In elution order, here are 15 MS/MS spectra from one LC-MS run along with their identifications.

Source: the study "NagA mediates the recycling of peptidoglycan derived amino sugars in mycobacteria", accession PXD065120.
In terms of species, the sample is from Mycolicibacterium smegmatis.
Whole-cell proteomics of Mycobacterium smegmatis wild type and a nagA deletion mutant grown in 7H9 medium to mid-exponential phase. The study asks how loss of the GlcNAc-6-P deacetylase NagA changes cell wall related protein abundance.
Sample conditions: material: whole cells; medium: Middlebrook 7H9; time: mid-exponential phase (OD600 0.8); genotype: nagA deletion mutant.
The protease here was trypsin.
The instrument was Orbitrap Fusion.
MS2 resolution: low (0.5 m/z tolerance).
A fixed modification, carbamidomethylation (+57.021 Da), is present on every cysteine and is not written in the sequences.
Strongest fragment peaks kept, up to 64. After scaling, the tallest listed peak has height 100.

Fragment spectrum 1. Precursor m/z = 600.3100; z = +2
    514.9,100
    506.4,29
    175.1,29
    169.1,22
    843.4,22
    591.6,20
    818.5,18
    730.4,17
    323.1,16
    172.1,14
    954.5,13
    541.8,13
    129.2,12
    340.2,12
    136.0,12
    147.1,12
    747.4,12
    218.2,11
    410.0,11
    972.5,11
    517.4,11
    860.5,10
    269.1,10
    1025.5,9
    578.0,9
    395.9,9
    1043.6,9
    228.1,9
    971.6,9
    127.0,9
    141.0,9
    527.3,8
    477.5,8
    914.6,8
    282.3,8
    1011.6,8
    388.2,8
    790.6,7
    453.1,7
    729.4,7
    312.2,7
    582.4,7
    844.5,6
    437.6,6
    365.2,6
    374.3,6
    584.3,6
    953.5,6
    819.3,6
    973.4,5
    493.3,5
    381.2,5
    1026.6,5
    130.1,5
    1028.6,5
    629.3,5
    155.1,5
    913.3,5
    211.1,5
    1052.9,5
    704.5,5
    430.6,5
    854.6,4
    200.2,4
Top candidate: GNPALTEEGRR (near certain, 99%)
Modifications: none | Calculated monoisotopic mass: 1198.6054 Da | Protein: Phosphoglycerate mutase (MSMEG_4305, A0R094) | Organism: Mycolicibacterium smegmatis | Order not fixed by the main ion series: G1-N2, T6-E7, G9-R10
Interpreted peaks:
- b2-NH3, 155.1
- b2, 172.1
- y1, 175.1
- b3, 269.1
- a4, 312.2
- b4-NH3, 323.1
- b4, 340.2
- y6++, 374.3
- y3, 388.2
- y9++, 514.9
- y4, 517.4
- precursor-H2O++, 591.6
- y5-NH3, 629.3
- y6-H2O, 729.4
- y6-NH3, 730.4
- y6, 747.4
- y7-NH3, 843.4
- y7-NH3 isotope, 844.5
- y7, 860.5
- y8-NH3, 914.6
- y9-NH3, 1011.6
- b10, 1025.5
- b10 isotope, 1026.6
- y9, 1028.6

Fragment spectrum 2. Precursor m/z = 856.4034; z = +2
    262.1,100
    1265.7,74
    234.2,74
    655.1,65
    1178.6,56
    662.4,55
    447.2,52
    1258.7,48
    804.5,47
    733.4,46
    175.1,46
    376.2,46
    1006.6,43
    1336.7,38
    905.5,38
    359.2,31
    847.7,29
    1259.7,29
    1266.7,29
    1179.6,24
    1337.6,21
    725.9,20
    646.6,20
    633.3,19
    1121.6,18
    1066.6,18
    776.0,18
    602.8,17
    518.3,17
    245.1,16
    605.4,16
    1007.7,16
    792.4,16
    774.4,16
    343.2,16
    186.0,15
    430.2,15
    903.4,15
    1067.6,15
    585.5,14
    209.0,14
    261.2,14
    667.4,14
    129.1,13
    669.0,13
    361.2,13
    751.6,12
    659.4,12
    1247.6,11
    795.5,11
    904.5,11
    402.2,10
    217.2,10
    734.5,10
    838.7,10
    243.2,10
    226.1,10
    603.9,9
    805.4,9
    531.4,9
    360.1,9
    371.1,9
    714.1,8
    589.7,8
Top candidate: NFNASGDTTAAGSGTGKR (near certain, 99%)
Modifications: none | Calculated monoisotopic mass: 1710.7921 Da | Protein: Nuclease (MSMEI_0363, I7G300) | Organism: Mycolicibacterium smegmatis | Order not fixed by the main ion series: N1-F2, G14-K17
Interpreted peaks:
- y1, 175.1
- a2, 234.2
- b2-NH3, 245.1
- b2, 262.1
- y3-NH3, 343.2
- b3-NH3, 359.2
- b3-NH3 isotope, 360.1
- b3, 376.2
- b4-NH3, 430.2
- b4, 447.2
- y5, 518.3
- y6, 605.4
- y14++, 633.3
- y7, 662.4
- y15++, 669.0
- y16++, 725.9
- y8, 733.4
- y8 isotope, 734.5
- y9, 804.5
- y9 isotope, 805.4
- precursor-H2O++, 847.7
- y10, 905.5
- y11, 1006.6
- y11 isotope, 1007.7
- y12, 1121.6
- y13, 1178.6
- y13 isotope, 1179.6
- y14-H2O, 1247.6
- y14, 1265.7
- y14 isotope, 1266.7
- y15, 1336.7
- y15 isotope, 1337.6

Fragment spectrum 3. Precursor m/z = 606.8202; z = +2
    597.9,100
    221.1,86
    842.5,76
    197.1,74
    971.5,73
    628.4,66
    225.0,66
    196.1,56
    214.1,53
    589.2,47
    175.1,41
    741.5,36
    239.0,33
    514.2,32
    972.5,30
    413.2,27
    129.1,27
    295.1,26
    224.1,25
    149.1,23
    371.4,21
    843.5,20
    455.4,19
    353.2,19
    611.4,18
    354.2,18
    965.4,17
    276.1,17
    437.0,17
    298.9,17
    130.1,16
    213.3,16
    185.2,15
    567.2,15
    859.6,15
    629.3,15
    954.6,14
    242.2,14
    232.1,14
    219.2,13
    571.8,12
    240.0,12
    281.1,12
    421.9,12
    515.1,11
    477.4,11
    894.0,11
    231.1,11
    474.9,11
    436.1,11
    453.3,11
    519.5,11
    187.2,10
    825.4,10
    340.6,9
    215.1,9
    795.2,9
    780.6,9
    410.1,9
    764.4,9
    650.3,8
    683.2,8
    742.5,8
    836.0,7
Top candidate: QLETLNTHTR (near certain, 99%)
Modifications: none | Calculated monoisotopic mass: 1211.6258 Da | Protein: Aminotransferase class III (MSMEI_0766, I7G2D5) | Organism: Mycolicibacterium smegmatis | Order not fixed by the main ion series: Q1-L2
Interpreted peaks:
- y1, 175.1
- a2, 214.1
- b2-H2O, 224.1
- b2-NH3, 225.0
- b2, 242.2
- y2, 276.1
- b3-H2O, 353.2
- y6++ or b3, 371.4
- y3, 413.2
- y7++, 421.9
- y4, 514.2
- y4 isotope, 515.1
- precursor-H2O++, 597.9
- y5, 628.4
- y5 isotope, 629.3
- y6, 741.5
- y6 isotope, 742.5
- y7-NH3, 825.4
- y7, 842.5
- y7 isotope, 843.5
- y8, 971.5
- y8 isotope, 972.5

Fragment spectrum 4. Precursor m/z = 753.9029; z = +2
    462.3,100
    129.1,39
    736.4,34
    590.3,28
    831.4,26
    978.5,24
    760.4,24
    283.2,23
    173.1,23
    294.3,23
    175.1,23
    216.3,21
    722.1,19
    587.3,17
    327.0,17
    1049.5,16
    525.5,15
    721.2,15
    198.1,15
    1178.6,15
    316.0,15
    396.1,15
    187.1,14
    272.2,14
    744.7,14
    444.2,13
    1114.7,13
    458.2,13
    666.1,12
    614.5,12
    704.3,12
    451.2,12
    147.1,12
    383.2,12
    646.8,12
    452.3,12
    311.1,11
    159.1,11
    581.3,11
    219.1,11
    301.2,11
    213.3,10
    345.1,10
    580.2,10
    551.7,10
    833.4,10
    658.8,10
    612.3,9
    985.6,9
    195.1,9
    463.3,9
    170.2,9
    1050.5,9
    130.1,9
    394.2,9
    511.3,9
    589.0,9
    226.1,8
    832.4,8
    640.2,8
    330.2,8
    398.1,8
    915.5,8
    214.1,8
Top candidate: GGTIEAM[Oxidation]AGIKPAFK (near certain, 99%)
Modifications: oxidation on M7 | Calculated monoisotopic mass: 1505.7912 Da | Protein: Acyl-CoA dehydrogenase (MSMEG_5199, A0R2Q7) | Organism: Mycolicibacterium smegmatis | Order not fixed by the main ion series: G1-I4, G9-I10, P12-F14
Interpreted peaks:
- y1-H2O, 129.1
- y1, 147.1
- b3-H2O, 198.1
- a4, 301.2
- b4-H2O, 311.1
- y4-H2O, 444.2
- b5, 458.2
- y4, 462.3
- y4 isotope, 463.3
- b6-H2O, 511.3
- y10++, 525.5
- y5, 590.3
- y7, 760.4
- y8, 831.4
- y8 isotope, 832.4
- y9, 978.5
- y10, 1049.5
- y10 isotope, 1050.5
- y11, 1178.6

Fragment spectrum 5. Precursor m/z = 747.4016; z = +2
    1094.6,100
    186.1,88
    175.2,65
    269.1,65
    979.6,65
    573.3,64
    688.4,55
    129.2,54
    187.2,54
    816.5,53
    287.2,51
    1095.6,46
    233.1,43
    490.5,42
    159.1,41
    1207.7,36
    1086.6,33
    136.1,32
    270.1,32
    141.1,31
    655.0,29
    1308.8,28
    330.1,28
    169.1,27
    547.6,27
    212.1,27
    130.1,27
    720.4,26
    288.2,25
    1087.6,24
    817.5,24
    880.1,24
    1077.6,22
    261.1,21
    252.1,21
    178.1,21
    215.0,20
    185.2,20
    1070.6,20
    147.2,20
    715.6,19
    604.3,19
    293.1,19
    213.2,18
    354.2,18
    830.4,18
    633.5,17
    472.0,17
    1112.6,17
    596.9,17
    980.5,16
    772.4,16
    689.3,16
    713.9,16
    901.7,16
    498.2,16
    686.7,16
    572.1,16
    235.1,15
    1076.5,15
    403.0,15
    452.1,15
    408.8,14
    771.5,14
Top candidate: GQTIDYKDTALLR (near certain, 99%)
Modifications: none | Calculated monoisotopic mass: 1492.7886 Da | Protein: Small ribosomal subunit protein bS18B (rpsR2, A0R7F7) | Organism: Mycolicibacterium smegmatis | Order not fixed by the main ion series: G1-Q2, T9-L11
Interpreted peaks:
- immonium Y, 136.1
- b2-NH3, 169.1
- y1, 175.2
- b2, 186.1
- b3-H2O, 269.1
- b3, 287.2
- y2, 288.2
- y7++, 408.8
- y8++, 490.5
- b5-NH3, 498.2
- y5, 573.3
- y10++ or b11++, 604.3
- y11++, 655.0
- y6, 688.4
- y6 isotope, 689.3
- y7, 816.5
- y7 isotope, 817.5
- y8, 979.6
- y8 isotope, 980.5
- b10-NH3, 1076.5
- y9-NH3, 1077.6
- y9, 1094.6
- y9 isotope, 1095.6
- y10, 1207.7
- y11, 1308.8

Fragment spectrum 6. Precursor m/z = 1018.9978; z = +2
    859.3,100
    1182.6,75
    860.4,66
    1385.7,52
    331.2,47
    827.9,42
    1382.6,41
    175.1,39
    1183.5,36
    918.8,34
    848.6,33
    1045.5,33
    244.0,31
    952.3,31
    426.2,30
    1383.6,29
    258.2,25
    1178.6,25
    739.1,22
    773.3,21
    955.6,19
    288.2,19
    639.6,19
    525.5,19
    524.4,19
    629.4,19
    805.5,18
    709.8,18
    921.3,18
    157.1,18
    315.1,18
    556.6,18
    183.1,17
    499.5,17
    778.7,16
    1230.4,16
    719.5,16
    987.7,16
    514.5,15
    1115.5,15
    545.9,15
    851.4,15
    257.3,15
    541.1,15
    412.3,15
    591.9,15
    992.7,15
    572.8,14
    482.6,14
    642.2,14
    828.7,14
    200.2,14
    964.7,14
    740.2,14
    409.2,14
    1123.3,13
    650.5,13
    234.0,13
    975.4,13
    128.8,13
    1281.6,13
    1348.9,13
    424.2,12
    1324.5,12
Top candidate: ALQDAGVTVHADPTEDELR (near certain, 98%)
Modifications: none | Calculated monoisotopic mass: 2035.9811 Da | Protein: Gamma-glutamyl phosphate reductase (proA, A0R115) | Organism: Mycolicibacterium smegmatis | Order not fixed by the main ion series: A1-D4, A5-V7, A11-D12, P13-E17
Interpreted peaks:
- a2 or y1-H2O, 157.1
- y1, 175.1
- y2, 288.2
- y10++, 591.9
- y15++, 805.5
- y7, 859.3
- y7 isotope, 860.4
- b10-NH3, 975.4
- y9, 1045.5
- b12, 1178.6
- y10, 1182.6
- y10 isotope, 1183.5
- y11, 1281.6
- y12, 1382.6
- y12 isotope, 1383.6

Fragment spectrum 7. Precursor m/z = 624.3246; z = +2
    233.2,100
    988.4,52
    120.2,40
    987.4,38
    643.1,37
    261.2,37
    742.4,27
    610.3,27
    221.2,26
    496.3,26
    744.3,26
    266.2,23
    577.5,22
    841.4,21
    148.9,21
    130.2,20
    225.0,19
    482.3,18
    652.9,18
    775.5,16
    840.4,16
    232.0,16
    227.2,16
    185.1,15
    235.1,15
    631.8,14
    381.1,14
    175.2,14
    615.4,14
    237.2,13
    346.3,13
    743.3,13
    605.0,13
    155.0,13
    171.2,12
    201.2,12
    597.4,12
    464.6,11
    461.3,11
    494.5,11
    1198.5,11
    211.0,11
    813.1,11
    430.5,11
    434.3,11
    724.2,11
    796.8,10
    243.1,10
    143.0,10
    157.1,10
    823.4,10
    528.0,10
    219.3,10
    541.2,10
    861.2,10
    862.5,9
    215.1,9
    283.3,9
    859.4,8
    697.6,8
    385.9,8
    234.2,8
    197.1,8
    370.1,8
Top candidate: IFFDDAGHVVK (very likely, 90%)
Modifications: none | Calculated monoisotopic mass: 1246.6346 Da | Protein: Transcriptional regulatory protein (MSMEG_4242, A0R031) | Organism: Mycolicibacterium smegmatis | Order not fixed by the main ion series: I1-F2, A6-G7, H8-K11
Interpreted peaks:
- immonium F, 120.2
- a2, 233.2
- b2-H2O, 243.1
- b2, 261.2
- y4, 482.3
- y6, 610.3
- precursor-H2O++, 615.4
- y8-NH3, 823.4
- y8, 840.4
- y9, 987.4

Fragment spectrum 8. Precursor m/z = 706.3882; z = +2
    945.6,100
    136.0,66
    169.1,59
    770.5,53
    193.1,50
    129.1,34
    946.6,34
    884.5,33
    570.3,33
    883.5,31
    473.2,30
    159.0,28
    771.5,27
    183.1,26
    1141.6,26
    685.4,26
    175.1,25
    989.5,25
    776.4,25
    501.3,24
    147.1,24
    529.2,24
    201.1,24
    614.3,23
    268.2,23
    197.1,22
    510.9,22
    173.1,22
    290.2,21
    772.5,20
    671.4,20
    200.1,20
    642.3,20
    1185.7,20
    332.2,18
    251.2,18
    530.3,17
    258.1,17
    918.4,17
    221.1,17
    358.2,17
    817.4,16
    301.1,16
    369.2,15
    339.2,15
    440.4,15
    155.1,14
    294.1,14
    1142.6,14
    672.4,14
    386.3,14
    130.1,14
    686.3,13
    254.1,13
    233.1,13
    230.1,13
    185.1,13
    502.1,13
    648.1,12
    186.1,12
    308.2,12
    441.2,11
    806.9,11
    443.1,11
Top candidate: IDYHLVTPGLAGR (near certain, 99%)
Modifications: none | Calculated monoisotopic mass: 1410.7619 Da | Protein: Exodeoxyribonuclease III Xth (MSMEI_1617, I7G647) | Organism: Mycolicibacterium smegmatis | Order not fixed by the main ion series: I1-Y3, G9-G12
Interpreted peaks:
- immonium Y, 136.0
- y1, 175.1
- a2, 201.1
- y5, 473.2
- a4, 501.3
- y10++, 510.9
- b4, 529.2
- y6, 570.3
- a5, 614.3
- b5, 642.3
- y7, 671.4
- y8, 770.5
- y8 isotope, 771.5
- y9, 883.5

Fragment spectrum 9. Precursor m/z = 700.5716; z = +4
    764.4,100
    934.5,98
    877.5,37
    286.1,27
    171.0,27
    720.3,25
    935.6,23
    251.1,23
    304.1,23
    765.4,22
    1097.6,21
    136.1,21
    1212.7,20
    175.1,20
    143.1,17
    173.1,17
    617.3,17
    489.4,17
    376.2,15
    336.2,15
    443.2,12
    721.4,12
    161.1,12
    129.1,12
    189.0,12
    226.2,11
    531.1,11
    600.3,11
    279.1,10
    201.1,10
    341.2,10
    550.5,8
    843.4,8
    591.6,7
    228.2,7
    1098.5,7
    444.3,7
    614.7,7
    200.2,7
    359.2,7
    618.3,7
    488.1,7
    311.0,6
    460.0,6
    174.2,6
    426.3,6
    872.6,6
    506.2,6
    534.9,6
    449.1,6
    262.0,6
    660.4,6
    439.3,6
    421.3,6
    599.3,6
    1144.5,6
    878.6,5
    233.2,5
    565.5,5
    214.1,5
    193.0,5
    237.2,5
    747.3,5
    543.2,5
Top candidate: KAEFAGHGWDADEIPDPQDPATFER (very likely, 90%)
Modifications: none | Calculated monoisotopic mass: 2798.2572 Da | Protein: Malto-oligosyltrehalose trehalohydrolase (treZ, I7G8P5) | Organism: Mycolicibacterium smegmatis | Order not fixed by the main ion series: K1-A2, E3-D10, A11-I14, P15-D19, P20-T22
Interpreted peaks:
- y1, 175.1
- b2, 200.2
- y3++, 226.2
- y2-H2O, 286.1
- y2, 304.1
- b10++, 550.5
- y6, 720.3
- y6 isotope, 721.4
- b14++, 764.4

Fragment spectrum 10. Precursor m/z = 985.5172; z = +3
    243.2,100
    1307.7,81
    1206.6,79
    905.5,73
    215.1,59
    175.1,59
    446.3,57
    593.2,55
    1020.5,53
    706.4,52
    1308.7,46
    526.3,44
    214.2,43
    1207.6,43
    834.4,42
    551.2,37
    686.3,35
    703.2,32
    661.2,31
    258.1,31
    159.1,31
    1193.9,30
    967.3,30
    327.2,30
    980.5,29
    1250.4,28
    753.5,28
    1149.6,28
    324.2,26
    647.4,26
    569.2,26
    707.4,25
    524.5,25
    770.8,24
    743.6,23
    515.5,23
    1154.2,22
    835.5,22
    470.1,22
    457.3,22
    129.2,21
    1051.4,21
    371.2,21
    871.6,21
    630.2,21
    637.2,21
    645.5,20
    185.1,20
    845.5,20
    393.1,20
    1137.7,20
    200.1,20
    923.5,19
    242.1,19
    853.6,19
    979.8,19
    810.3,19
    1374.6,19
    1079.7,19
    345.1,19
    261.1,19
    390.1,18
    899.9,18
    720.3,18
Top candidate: ELVNLINAHGPYAVGVTGEDAQLFTAVR (near certain, 99%)
Modifications: none | Calculated monoisotopic mass: 2953.5298 Da | Protein: Acetylglutamate kinase (argB, A0QYT0) | Organism: Mycolicibacterium smegmatis | Order not fixed by the main ion series: E1-L2, V3-N4, I6-V16, A26-V27
Interpreted peaks:
- y1, 175.1
- a2, 215.1
- b2, 243.2
- b3-H2O, 324.2
- y3-H2O, 327.2
- y3, 345.1
- y4, 446.3
- b5, 569.2
- y5, 593.2
- y6, 706.4
- y6 isotope, 707.4
- y7, 834.4
- y7 isotope, 835.5
- y8, 905.5
- precursor-H2O+++, 979.8
- y9, 1020.5
- y10, 1149.6
- y23++, 1193.9
- y11, 1206.6
- y11 isotope, 1207.6
- y24++, 1250.4
- y12, 1307.7
- y12 isotope, 1308.7

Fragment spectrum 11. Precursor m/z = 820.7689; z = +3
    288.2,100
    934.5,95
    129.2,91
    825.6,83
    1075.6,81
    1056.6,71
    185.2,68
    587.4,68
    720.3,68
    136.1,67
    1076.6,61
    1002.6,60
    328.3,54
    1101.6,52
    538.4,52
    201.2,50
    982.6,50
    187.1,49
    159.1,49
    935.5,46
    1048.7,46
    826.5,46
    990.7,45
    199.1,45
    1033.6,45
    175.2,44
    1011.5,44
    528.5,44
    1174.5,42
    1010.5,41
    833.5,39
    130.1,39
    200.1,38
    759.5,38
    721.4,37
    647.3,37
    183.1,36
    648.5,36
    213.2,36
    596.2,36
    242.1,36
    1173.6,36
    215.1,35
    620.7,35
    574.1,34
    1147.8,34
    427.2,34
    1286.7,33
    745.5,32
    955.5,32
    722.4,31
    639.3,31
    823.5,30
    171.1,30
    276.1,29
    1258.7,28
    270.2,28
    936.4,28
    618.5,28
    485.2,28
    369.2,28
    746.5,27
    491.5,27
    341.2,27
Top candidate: AEEQRPIWYLVPDGVVQYVAK (very likely, 90%)
Modifications: none | Calculated monoisotopic mass: 2459.2849 Da | Protein: Probable nicotinate-nucleotide adenylyltransferase (nadD, A0R112) | Organism: Mycolicibacterium smegmatis | Order not fixed by the main ion series: A1-E2, E3-W8, P12-K21
Interpreted peaks:
- y1-H2O, 129.2
- immonium Y, 136.1
- immonium W, 159.1
- b2, 201.2
- y10++, 538.4
- b8, 1010.5
- y10, 1075.6
- y10 isotope, 1076.6
- b9, 1173.6
- y11, 1174.5
- a10, 1258.7
- b10, 1286.7

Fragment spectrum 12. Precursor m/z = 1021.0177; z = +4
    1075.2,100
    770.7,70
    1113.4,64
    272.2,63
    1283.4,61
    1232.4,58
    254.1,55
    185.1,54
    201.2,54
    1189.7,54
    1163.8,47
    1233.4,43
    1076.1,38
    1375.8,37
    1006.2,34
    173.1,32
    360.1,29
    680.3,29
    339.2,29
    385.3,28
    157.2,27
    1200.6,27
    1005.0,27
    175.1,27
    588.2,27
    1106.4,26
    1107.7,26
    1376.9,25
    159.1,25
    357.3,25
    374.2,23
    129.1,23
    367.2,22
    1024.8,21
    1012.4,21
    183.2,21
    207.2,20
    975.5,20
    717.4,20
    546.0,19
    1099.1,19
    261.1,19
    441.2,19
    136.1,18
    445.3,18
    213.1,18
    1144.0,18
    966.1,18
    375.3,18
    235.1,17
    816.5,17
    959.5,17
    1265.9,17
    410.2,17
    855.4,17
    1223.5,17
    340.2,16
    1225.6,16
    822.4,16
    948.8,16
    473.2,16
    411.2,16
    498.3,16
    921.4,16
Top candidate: LASLMDIDPIYVWTHDSIGLGEDGPTHQPIEHLAALR (near certain, 99%)
Modifications: none | Calculated monoisotopic mass: 4080.0415 Da | Protein: Transketolase (tkt, A0QWY0) | Organism: Mycolicibacterium smegmatis | Order not fixed by the main ion series: L1-A2, M5-I7, P9-I10, Y11-V12, W13-T14, S17-I18, G19-E31, H32-L36
Interpreted peaks:
- immonium Y, 136.1
- a2 or y1-H2O, 157.2
- immonium W, 159.1
- y1, 175.1
- b2, 185.1
- b3-H2O, 254.1
- b3, 272.2
- b4-H2O, 367.2
- b4, 385.3
- b5-H2O, 498.3
- y6, 680.3
- y27+++, 1005.0
- y19++, 1006.2
- y29+++, 1075.2
- y21++, 1106.4
- y30+++, 1113.4
- y22++, 1163.8
- y23++, 1232.4
- y25++, 1375.8

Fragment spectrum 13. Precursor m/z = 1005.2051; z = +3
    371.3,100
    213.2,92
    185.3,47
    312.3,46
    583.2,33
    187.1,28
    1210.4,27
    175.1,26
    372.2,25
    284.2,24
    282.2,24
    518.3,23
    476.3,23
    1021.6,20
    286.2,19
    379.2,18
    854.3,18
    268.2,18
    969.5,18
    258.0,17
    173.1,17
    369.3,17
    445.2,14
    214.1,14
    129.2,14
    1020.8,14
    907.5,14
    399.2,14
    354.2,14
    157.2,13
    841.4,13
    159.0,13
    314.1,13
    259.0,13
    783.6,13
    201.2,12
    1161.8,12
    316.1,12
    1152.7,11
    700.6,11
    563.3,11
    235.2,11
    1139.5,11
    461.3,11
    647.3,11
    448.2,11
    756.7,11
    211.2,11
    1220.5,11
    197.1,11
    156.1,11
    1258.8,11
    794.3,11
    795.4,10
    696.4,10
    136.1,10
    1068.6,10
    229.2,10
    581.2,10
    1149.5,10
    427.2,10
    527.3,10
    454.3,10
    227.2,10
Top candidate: VLVVSPPPLAPMPHPWFQLIFEGGEQK (very likely, 90%)
Modifications: none | Calculated monoisotopic mass: 3012.5936 Da | Protein: Lipolytic enzyme, G-D-S-L (MSMEG_6317, A0R5U7) | Organism: Mycolicibacterium smegmatis | Order not fixed by the main ion series: V1-L2, V4-S5, P8-L19, G24-K27
Interpreted peaks:
- immonium W, 159.0
- a2, 185.3
- b2, 213.2
- a3, 284.2
- b3, 312.3
- y8++, 454.3
- y4, 461.3
- y5, 518.3
- y6, 647.3
- y7, 794.3
- y8, 907.5
- y9 or y17++, 1020.8
- y20++, 1161.8
- y21++, 1210.4
- y22++, 1258.8

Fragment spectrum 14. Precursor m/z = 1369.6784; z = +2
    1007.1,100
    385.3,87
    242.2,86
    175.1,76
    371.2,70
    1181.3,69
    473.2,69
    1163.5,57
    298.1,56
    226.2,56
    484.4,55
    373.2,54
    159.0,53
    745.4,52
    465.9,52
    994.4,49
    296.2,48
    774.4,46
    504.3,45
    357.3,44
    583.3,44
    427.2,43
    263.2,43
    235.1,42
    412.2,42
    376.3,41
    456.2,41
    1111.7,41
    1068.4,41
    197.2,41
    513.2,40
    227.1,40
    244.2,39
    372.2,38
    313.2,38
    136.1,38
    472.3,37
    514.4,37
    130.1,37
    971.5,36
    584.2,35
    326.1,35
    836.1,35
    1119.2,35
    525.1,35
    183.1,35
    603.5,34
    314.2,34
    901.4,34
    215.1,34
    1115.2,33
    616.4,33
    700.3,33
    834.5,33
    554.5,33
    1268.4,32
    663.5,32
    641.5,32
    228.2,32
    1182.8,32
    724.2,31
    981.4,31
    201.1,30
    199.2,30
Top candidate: VYLQVLDMSDLDHVEFFANEVVR (very likely, 90%)
Modifications: none | Calculated monoisotopic mass: 2737.3422 Da | Protein: Monooxygenase (MSMEG_0702, A0QQC1) | Organism: Mycolicibacterium smegmatis | Order not fixed by the main ion series: V1-Y2, L6-E15, F17-A18, N19-E20
Interpreted peaks:
- immonium Y, 136.1
- y1, 175.1
- a2, 235.1
- b2, 263.2
- y3, 373.2
- b3, 376.3
- b4, 504.3
- b5, 603.5
- y5, 616.4
- y7, 834.5
- y8, 981.4

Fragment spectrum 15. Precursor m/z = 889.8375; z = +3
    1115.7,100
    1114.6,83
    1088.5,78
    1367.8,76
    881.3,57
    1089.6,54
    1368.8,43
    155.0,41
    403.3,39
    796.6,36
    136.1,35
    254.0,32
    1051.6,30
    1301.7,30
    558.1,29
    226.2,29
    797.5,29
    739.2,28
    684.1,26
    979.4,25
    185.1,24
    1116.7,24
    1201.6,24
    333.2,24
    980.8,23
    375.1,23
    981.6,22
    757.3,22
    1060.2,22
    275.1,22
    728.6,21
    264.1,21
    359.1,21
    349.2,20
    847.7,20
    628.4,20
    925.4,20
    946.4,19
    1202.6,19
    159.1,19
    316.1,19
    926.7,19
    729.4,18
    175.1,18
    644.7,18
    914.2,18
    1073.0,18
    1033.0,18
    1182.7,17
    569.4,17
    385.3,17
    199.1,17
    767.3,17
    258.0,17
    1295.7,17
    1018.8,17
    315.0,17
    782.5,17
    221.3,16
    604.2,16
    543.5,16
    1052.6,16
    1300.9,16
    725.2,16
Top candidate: RLDALGIGYEIVPGVPAFAAVAAALGR (very likely, 90%)
Modifications: none | Calculated monoisotopic mass: 2666.4908 Da | Protein: Precorrin-4 C11-methyltransferase (cobM, A0QZ30) | Organism: Mycolicibacterium smegmatis | Order not fixed by the main ion series: R1-D3, A4-L5, G6-I7, Y9-E10, P13-V15, P16-A17, F18-G26
Interpreted peaks:
- immonium Y, 136.1
- y1, 175.1
- b3, 385.3
- y6 or y12++, 558.1
- b5, 569.4
- b7, 739.2
- b8, 796.6
- y10, 946.4
- b10, 1088.5
- b10 isotope, 1089.6
- y12, 1114.6
- b11, 1201.6
- b11 isotope, 1202.6
- y15, 1367.8
- y15 isotope, 1368.8